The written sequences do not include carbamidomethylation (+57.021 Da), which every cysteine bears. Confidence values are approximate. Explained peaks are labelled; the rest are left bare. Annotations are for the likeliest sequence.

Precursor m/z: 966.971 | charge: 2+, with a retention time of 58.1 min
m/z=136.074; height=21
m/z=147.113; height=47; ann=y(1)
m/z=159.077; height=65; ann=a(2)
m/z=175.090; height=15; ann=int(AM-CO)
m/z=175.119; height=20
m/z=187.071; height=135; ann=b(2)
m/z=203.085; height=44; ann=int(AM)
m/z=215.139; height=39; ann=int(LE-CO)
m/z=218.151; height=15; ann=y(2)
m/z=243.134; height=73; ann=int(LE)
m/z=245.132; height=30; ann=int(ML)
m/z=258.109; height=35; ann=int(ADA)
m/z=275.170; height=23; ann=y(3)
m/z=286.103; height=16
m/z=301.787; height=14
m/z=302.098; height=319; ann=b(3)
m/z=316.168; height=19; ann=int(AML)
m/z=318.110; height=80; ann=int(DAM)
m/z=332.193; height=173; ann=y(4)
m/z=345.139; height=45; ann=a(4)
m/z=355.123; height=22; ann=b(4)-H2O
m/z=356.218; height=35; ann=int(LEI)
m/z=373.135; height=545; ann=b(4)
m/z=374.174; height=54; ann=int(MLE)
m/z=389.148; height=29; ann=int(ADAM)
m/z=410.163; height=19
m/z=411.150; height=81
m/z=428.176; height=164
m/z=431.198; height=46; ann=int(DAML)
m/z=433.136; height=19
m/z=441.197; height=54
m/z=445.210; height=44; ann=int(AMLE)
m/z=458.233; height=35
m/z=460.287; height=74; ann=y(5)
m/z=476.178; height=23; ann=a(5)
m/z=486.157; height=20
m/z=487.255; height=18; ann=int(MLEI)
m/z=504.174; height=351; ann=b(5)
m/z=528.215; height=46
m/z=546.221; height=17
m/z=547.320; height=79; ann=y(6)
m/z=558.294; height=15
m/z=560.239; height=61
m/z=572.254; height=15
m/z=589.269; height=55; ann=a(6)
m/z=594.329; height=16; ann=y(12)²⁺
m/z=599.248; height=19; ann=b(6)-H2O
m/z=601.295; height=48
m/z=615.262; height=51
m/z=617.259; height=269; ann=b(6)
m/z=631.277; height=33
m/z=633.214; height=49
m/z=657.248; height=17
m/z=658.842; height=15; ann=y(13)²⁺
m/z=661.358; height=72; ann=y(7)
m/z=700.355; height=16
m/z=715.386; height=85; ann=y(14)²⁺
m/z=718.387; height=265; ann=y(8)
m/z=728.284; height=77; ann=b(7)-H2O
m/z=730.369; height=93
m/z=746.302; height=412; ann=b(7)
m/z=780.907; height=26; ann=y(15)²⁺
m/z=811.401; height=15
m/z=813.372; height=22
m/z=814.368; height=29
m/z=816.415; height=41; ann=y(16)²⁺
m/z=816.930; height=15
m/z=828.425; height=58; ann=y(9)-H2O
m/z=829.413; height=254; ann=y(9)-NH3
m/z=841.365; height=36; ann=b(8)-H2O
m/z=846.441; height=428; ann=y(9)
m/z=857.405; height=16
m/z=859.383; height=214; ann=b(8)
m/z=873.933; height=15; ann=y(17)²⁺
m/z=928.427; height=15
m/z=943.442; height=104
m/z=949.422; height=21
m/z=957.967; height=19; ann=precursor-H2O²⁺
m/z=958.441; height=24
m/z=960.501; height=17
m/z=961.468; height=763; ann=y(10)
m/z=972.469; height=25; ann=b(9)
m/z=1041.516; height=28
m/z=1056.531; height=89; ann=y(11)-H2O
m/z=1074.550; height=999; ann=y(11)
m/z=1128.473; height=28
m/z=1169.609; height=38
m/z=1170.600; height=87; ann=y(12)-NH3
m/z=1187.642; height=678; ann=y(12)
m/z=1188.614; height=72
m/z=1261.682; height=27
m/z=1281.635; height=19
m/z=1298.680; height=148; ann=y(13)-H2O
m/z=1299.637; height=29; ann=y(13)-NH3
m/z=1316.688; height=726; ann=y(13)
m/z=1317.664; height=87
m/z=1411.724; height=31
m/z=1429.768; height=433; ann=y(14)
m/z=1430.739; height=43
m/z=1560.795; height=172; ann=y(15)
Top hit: DADAMLEIIDQGNSKGGAK
Certainty: firm
Theoretical neutral mass: 1931.9259 Da
Cleavages seen: 17 of 18
Order not fixed by the main ion series: D1-A2

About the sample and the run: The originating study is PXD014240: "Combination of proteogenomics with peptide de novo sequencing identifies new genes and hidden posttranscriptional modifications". The sample derives from Sordaria macrospora. Sample details: strain: R19027 (wild type); genotype: wild type; genome: PRJNA391581; material: mycelium; time: 7 days; medium: BMM liquid medium; method: trypsin digestion, pH 8. Digestion of the proteins employed trypsin.